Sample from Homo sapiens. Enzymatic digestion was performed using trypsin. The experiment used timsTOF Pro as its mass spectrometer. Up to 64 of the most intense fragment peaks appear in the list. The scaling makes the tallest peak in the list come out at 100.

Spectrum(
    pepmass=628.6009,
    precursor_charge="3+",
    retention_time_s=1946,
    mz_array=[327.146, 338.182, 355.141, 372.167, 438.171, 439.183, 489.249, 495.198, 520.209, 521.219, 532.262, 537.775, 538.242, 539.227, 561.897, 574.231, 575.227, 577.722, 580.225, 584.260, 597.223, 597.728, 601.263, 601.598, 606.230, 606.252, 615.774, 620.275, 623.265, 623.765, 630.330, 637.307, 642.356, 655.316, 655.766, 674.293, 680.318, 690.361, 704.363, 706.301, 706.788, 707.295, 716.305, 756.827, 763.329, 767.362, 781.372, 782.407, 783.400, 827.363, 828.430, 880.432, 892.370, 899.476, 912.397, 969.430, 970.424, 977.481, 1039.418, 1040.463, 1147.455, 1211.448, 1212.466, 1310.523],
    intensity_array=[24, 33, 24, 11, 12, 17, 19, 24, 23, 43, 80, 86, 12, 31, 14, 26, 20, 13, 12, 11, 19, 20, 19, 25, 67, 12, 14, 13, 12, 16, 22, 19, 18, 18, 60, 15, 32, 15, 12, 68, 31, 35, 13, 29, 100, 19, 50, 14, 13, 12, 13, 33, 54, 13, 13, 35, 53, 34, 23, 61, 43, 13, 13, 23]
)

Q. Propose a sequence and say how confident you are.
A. QGWTTVGDM(+15.99)EGC(+71.04)GHYR (prob. 99%)

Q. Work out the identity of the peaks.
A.
763.329	y6
532.262	y4
706.301	y5
606.230	y10++
655.766	y11++
892.370	y7
1147.455	y10-CH4SO
338.182	y2
574.231	y10-CH4SO++
355.141	b3-NH3
1310.523	y11
1039.418	y8
520.209	y8++
597.728	y10-H2O++ M+1
597.223	y10-H2O++
655.316	b6-H2O
623.765	y11-CH4SO++
1211.448	y10
577.722	y9++
827.363	b8-H2O
438.171	y7-NH3++
372.167	b3

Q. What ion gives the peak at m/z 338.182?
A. The peak at m/z 338.182 comes from y2, that is, the last 2 residues (YR), charge 1+.

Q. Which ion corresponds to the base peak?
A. The annotation at m/z 763.329 is y6, which stands for the last 6 residues (GCGHYR), charge 1+.